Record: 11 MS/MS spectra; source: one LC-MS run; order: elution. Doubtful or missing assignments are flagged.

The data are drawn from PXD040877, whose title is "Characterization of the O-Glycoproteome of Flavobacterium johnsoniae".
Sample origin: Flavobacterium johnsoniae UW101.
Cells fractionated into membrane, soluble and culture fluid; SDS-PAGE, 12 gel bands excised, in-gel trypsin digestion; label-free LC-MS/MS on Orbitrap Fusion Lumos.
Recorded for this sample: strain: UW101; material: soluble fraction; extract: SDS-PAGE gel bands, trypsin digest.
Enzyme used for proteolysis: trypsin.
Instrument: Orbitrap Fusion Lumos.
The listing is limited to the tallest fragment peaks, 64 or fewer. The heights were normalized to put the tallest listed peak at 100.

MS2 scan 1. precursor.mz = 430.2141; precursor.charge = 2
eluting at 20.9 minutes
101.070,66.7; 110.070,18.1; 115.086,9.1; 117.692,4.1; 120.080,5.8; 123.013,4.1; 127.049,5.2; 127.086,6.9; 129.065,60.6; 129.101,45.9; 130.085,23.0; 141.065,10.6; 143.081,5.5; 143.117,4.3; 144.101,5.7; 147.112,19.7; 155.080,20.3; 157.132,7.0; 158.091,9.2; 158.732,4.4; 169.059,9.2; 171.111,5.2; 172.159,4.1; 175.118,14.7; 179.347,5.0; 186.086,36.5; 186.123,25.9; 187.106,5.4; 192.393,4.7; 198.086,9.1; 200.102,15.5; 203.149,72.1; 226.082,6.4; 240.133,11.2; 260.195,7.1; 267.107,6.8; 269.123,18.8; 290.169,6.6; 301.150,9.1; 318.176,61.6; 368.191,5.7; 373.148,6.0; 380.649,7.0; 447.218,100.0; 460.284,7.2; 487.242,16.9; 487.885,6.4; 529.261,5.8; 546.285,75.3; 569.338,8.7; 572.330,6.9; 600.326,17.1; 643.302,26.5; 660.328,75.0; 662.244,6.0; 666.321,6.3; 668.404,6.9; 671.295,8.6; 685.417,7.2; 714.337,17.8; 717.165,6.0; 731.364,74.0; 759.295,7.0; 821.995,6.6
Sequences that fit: {"GAANVEDR[+28.0313]": "probable, 90%"}
Peak labels: 203.149 (y1) | 318.176 (y2) | 447.218 (y3) | 546.285 (y4) | 660.328 (y5) | 731.364 (y6) | 129.065 (b2) | 200.102 (b3) | 186.123 (y1-NH3) | 301.150 (y2-NH3) | 529.261 (y4-NH3) | 643.302 (y5-NH3) | 714.337 (y6-NH3) | 101.070 (a2) | 115.086 (internal AA-CO) | 143.081 (internal AA) | 158.091 (internal AN-CO) | 186.086 (internal AN)

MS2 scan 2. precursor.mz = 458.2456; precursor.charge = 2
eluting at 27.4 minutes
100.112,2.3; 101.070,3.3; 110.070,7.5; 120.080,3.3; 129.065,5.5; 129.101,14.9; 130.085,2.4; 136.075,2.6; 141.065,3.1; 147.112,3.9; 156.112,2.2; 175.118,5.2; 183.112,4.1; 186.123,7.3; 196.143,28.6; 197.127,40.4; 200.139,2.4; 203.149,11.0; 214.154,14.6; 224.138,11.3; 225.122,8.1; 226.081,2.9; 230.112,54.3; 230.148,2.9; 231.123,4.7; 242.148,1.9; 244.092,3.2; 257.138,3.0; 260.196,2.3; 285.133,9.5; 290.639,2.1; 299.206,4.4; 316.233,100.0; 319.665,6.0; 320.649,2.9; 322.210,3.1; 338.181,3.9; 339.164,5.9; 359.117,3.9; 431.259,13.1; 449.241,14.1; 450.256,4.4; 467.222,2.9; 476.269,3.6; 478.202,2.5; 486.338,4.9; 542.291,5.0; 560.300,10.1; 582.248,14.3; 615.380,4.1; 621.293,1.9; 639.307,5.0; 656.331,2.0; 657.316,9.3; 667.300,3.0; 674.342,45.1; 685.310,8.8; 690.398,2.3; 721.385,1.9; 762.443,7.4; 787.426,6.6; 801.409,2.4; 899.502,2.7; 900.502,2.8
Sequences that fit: {"QLNEDLR[+28.0313]": "probable, 90%"}
Peak labels: 203.149 (y1) | 316.233 (y2) | 431.259 (y3) | 560.300 (y4) | 674.342 (y5) | 787.426 (y6) | 242.148 (b2) | 186.123 (y1-NH3) | 299.206 (y2-NH3) | 542.291 (y4-H2O) | 656.331 (y5-H2O) | 657.316 (y5-NH3) | 224.138 (b2-H2O) | 225.122 (b2-NH3) | 338.181 (b3-H2O) | 339.164 (b3-NH3) | 467.222 (b4-H2O) | 582.248 (b5-H2O) | 101.070 (a1) | 214.154 (a2) | 449.241 (precursor-H2O^2) | 226.081 (internal NE-H2O) | 244.092 (internal NE) | 359.117 (internal NED)

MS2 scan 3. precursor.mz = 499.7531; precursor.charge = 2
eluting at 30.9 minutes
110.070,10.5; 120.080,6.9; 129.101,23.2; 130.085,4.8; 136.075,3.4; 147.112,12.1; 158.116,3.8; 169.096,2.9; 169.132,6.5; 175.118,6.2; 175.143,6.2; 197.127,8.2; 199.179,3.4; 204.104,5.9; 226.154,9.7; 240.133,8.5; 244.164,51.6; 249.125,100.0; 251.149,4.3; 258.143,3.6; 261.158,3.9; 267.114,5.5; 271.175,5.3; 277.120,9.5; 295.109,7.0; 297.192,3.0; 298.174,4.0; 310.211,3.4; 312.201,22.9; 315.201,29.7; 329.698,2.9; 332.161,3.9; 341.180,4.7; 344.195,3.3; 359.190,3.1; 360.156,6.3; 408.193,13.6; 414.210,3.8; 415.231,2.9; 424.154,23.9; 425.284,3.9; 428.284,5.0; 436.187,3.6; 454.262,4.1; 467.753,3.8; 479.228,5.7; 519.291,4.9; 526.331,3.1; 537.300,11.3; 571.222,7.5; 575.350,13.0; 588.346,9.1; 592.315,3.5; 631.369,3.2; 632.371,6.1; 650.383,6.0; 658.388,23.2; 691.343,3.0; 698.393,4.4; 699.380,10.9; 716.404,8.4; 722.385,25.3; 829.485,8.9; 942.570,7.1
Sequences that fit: {"M[+31.9898]IM[+15.9949]FIAPK": "probable, 90%"}
Peak labels: 147.112 (y1) | 244.164 (y2) | 315.201 (y3) | 428.284 (y4) | 575.350 (y5) | 722.385 (y6) | 277.120 (b2) | 424.154 (b3) | 571.222 (b4) | 129.101 (y1-H2O) | 130.085 (y1-NH3) | 226.154 (y2-H2O) | 297.192 (y3-H2O) | 298.174 (y3-NH3) | 658.388 (y6-CH4SO) | 360.156 (b3-CH4SO) | 691.343 (b6-CH4SO) | 249.125 (a2) | 467.753 (precursor-CH4SO^2) | 169.096 (internal AP) | 261.158 (internal FI) | 267.114 (internal M[+15.9949]F-CO) | 295.109 (internal M[+15.9949]F) | 408.193 (internal IM[+15.9949]F) | 479.228 (internal M[+15.9949]FIA) | 120.080 (imm. F)

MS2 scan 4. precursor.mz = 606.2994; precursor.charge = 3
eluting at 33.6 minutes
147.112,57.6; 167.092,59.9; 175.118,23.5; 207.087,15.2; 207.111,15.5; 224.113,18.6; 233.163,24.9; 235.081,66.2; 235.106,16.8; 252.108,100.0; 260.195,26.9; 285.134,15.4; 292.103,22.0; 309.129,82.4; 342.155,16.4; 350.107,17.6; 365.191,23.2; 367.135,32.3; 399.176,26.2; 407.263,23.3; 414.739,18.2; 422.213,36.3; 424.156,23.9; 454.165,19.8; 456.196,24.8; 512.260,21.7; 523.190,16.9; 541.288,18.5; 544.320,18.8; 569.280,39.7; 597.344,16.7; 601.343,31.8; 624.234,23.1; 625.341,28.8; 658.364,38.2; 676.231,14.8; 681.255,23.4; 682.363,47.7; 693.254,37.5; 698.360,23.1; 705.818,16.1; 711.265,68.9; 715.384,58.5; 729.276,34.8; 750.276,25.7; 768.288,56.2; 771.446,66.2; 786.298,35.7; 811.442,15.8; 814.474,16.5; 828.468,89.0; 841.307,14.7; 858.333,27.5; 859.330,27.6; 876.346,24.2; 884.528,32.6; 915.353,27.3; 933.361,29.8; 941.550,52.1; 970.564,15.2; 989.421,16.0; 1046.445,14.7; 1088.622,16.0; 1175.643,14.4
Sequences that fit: {"NHDSSTSFLLNH[+57.0215]FLK": "likely, 75%", "other": "unlikely, 25%"}
Peak labels: 147.112 (y1) | 260.195 (y2) | 407.263 (y3) | 601.343 (y4) | 715.384 (y5) | 828.468 (y6) | 414.739 (y6^2) | 941.550 (y7) | 1088.622 (y8) | 1175.643 (y9) | 682.363 (y11^2) | 252.108 (b2) | 367.135 (b3) | 454.165 (b4) | 729.276 (b7) | 876.346 (b8) | 989.421 (b9) | 705.818 (b12^2) | 698.360 (y5-NH3) | 811.442 (y6-NH3) | 235.081 (b2-NH3) | 350.107 (b3-NH3) | 523.190 (b5-H2O) | 624.234 (b6-H2O) | 711.265 (b7-H2O) | 858.333 (b8-H2O) | 224.113 (a2) | 207.111 (internal SF-CO) | 235.106 (internal SF) | 309.129 (internal NH[+57.0215]) | 342.155 (internal H[+57.0215]F) | 422.213 (internal LNH[+57.0215]) | 456.196 (internal NH[+57.0215]F) | 569.280 (internal LNH[+57.0215]F) | 859.330 (b8-H2O isotope)

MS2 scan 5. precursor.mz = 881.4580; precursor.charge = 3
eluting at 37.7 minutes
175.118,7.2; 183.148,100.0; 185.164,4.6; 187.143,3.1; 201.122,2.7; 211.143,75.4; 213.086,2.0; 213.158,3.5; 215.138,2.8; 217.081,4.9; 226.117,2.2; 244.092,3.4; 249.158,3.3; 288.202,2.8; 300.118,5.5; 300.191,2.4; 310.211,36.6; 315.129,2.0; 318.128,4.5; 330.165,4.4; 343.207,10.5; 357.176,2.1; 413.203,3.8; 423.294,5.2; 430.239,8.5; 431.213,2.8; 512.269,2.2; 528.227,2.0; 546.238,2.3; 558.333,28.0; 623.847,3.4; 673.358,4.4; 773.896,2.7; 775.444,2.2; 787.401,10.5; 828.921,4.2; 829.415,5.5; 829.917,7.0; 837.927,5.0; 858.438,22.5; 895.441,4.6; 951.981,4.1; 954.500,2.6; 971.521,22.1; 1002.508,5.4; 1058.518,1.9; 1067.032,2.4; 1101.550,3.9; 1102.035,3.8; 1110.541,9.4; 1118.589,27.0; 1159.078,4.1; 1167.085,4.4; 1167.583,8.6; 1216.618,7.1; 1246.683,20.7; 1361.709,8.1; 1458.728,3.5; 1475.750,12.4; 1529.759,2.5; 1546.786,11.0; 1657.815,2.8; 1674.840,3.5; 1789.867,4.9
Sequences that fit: {"[+26.0157]-AIVLSETLDQANDKFLANDKSPAR": "probable, 85%", "other": "unlikely, 15%"}
Peak labels: 175.118 (y1) | 343.207 (y3) | 430.239 (y4) | 558.333 (y5) | 673.358 (y6) | 787.401 (y7) | 858.438 (y8) | 971.521 (y9) | 1118.589 (y10) | 1246.683 (y11) | 623.847 (y11^2) | 1361.709 (y12) | 1475.750 (y13) | 1546.786 (y14) | 773.896 (y14^2) | 1674.840 (y15) | 837.927 (y15^2) | 1789.867 (y16) | 895.441 (y16^2) | 951.981 (y17^2) | 1002.508 (y18^2) | 1067.032 (y19^2) | 1110.541 (y20^2) | 1167.085 (y21^2) | 1216.618 (y22^2) | 211.143 (b2) | 310.211 (b3) | 423.294 (b4) | 954.500 (y9-NH3) | 1458.728 (y13-NH3) | 1529.759 (y14-NH3) | 1657.815 (y15-NH3) | 828.921 (y15-H2O^2) | 829.415 (y15-NH3^2) | 1058.518 (y19-NH3^2) | 1102.035 (y20-NH3^2) | 183.148 (a2) | 185.164 (internal IV-CO) | 187.143 (internal TL-CO) | 201.122 (internal LS) | 213.158 (internal IV) | 215.138 (internal TL) | 217.081 (internal SE) | 244.092 (internal DQ) | 300.118 (internal SET-H2O) | 300.191 (internal VLS) | 315.129 (internal DQA) | 318.128 (internal SET) | 330.165 (internal LSE) | 357.176 (internal LDQ) | 431.213 (internal LSET) | 829.917 (y15-NH3^2 isotope) | 1167.583 (y21^2 isotope)

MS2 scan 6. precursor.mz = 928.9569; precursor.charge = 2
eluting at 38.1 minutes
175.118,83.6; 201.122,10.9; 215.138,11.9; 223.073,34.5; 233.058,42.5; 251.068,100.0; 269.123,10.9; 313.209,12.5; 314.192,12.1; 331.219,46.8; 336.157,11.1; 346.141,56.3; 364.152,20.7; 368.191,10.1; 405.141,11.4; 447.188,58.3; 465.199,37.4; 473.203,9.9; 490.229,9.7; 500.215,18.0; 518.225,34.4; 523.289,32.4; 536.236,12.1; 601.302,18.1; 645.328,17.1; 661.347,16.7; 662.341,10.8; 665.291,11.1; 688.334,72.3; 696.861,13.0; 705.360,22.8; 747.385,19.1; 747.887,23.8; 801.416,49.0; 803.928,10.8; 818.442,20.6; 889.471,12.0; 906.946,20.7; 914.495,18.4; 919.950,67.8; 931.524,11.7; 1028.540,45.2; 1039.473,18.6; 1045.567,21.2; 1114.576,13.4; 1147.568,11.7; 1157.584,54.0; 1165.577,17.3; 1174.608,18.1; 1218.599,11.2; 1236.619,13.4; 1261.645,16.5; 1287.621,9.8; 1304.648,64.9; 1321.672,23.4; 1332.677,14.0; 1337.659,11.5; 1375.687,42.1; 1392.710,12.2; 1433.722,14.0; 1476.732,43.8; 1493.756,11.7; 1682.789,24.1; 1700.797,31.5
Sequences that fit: {"M[+31.9898]SITAFENLISSAERR": "likely, 80%", "other": "unlikely, 20%"}
Peak labels: 175.118 (y1) | 331.219 (y2) | 705.360 (y6) | 818.442 (y7) | 931.524 (y8) | 1045.567 (y9) | 523.289 (y9^2) | 1174.608 (y10) | 1321.672 (y11) | 661.347 (y11^2) | 1392.710 (y12) | 696.861 (y12^2) | 1493.756 (y13) | 747.385 (y13^2) | 803.928 (y14^2) | 251.068 (b2) | 364.152 (b3) | 465.199 (b4) | 536.236 (b5) | 1039.473 (b9) | 1682.789 (b15) | 313.209 (y2-H2O) | 314.192 (y2-NH3) | 601.302 (y5-NH3) | 688.334 (y6-NH3) | 801.416 (y7-NH3) | 914.495 (y8-NH3) | 1028.540 (y9-NH3) | 1157.584 (y10-NH3) | 1304.648 (y11-NH3) | 1375.687 (y12-NH3) | 1476.732 (y13-NH3) | 233.058 (b2-H2O) | 346.141 (b3-H2O) | 447.188 (b4-H2O) | 518.225 (b5-H2O) | 665.291 (b6-H2O) | 223.073 (a2) | 336.157 (a3) | 919.950 (precursor-H2O^2) | 201.122 (internal SI) | 215.138 (internal IT) | 747.887 (y13^2 isotope)

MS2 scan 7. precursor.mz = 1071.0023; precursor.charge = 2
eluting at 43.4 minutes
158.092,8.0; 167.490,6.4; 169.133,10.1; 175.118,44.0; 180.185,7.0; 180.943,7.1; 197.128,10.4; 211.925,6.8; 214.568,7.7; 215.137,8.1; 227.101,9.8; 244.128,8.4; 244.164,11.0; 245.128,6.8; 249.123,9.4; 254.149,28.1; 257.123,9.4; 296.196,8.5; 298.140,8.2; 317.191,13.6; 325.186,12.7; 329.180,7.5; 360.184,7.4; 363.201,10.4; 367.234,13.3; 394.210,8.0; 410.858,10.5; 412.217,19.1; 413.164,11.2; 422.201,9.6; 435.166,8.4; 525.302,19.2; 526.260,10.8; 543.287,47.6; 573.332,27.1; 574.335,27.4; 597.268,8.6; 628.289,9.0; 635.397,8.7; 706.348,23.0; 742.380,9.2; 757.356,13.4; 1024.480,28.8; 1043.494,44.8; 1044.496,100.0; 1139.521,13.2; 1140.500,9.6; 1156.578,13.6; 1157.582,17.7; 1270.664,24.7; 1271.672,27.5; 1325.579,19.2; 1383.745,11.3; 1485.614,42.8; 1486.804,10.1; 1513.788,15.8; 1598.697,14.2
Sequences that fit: {"GTIGTLIC[+57.0215]WDQW[+3.9949]YPEAAR": "probable, 90%"}
Peak labels: 175.118 (y1) | 317.191 (y3) | 543.287 (y5) | 706.348 (y6) | 1024.480 (y8) | 1325.579 (y10) | 1485.614 (y11) | 1598.697 (y12) | 329.180 (b4) | 158.092 (y1-NH3) | 526.260 (y5-NH3) | 254.149 (b3-H2O) | 412.217 (b5-H2O) | 525.302 (b6-H2O) | 244.164 (a3) | 298.140 (internal PEA)

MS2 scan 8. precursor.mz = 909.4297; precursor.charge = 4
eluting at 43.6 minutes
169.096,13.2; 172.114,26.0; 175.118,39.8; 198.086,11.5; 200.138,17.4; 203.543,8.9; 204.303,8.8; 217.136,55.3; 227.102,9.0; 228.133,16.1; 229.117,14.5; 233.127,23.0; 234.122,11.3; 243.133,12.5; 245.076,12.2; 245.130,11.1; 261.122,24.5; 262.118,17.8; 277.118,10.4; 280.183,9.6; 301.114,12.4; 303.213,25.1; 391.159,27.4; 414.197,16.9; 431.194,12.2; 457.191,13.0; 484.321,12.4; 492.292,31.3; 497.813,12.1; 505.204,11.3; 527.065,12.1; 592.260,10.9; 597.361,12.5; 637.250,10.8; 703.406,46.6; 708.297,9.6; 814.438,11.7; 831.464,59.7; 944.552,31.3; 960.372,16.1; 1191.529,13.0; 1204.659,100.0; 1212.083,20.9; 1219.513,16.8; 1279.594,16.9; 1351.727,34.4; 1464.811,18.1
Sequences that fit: {"MIGENLNFEYPEETYSHDLFPYIQSALEKR with an M+1 precursor": "probable, 85%", "other": "unlikely, 15%"}
Peak labels: 175.118 (y1) | 303.213 (y2) | 703.406 (y6) | 831.464 (y7) | 944.552 (y8) | 1204.659 (y10) | 1351.727 (y11) | 1464.811 (y12) | 1212.083 (y20^2) | 245.130 (b2) | 431.194 (b4) | 814.438 (y7-NH3) | 217.136 (a2) | 200.138 (internal NL-CO) | 227.102 (internal PE) | 228.133 (internal NL) | 229.117 (internal DL) | 233.127 (internal YP-CO) | 234.122 (internal NF-CO) | 243.133 (internal LE) | 261.122 (internal YP) | 262.118 (internal NF) | 277.118 (internal FE) | 301.114 (internal GEN) | 391.159 (internal NFE) | 414.197 (internal IGEN) | 457.191 (internal PEET)

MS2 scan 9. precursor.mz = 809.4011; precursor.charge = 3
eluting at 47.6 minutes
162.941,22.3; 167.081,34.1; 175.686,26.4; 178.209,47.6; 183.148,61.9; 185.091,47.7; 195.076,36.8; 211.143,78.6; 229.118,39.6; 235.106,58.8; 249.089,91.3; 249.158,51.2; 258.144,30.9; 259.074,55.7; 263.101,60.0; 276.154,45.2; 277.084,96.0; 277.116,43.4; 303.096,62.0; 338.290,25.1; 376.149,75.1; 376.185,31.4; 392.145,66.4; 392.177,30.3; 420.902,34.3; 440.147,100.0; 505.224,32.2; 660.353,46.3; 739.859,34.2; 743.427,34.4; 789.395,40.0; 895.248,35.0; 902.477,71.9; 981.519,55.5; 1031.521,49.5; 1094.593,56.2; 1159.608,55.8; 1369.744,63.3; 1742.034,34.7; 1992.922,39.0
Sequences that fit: {"M[+15.9949]EYLDFELPIKELEE[+14.0157]QLEK": "probable, 85%", "other": "unlikely, 15%"}
Peak labels: 276.154 (y2) | 660.353 (y5) | 789.395 (y6) | 902.477 (y7) | 1031.521 (y8) | 1159.608 (y9) | 1369.744 (y11) | 277.084 (b2) | 440.147 (b3) | 258.144 (y2-H2O) | 259.074 (b2-H2O) | 376.149 (b3-CH4SO) | 249.089 (a2) | 376.185 (internal LDF) | 392.145 (internal DFE) | 392.177 (internal YLD) | 505.224 (internal LDFE)

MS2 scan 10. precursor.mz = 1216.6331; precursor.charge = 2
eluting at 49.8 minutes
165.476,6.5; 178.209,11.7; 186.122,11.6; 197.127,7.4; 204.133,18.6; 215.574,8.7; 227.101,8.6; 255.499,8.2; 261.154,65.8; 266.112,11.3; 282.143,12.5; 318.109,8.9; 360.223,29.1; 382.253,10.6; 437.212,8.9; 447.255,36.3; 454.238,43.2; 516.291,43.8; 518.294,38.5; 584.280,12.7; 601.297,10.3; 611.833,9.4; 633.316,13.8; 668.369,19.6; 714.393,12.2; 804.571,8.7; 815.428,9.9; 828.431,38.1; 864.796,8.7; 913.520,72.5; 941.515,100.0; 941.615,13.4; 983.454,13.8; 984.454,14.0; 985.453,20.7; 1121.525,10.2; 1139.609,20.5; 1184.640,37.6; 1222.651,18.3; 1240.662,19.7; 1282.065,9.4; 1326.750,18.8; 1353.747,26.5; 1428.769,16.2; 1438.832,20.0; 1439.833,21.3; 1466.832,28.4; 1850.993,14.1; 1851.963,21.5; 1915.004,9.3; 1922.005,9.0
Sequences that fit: {"[+26.0157]-RGVDFINIPTTLLSM[+15.9949]VDASVGGK": "likely, 65%", "other": "unlikely, 35%"}
Peak labels: 204.133 (y2) | 261.154 (y3) | 360.223 (y4) | 447.255 (y5) | 518.294 (y6) | 633.316 (y7) | 454.238 (b4) | 714.393 (b6) | 828.431 (b7) | 941.515 (b8) | 1139.609 (b10) | 1240.662 (b11) | 1353.747 (b12) | 1466.832 (b13) | 1915.004 (b17) | 186.122 (y2-H2O) | 437.212 (b4-NH3) | 584.280 (b5-NH3) | 1222.651 (b11-H2O) | 611.833 (b11-H2O^2) | 668.369 (b12-H2O^2) | 1850.993 (b17-CH4SO) | 913.520 (a8) | 1438.832 (a13) | 1184.640 (precursor-CH4SO^2) | 1439.833 (a13 isotope)

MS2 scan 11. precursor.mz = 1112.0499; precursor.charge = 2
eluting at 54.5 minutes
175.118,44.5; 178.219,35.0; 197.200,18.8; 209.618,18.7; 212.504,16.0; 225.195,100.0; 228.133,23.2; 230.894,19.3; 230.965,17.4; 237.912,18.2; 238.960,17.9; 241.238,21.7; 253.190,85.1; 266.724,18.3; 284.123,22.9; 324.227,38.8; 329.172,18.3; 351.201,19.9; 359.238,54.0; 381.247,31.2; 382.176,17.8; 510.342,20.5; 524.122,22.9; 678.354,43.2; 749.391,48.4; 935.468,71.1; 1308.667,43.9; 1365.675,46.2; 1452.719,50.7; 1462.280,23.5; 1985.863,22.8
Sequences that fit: {"[+26.0157]-ILAGSTSDSGPYIWAGFDALR": "probable, 90%"}
Peak labels: 175.118 (y1) | 359.238 (y3) | 678.354 (y6) | 749.391 (y7) | 935.468 (y8) | 1308.667 (y11) | 1452.719 (y13) | 253.190 (b2) | 324.227 (b3) | 381.247 (b4) | 225.195 (a2)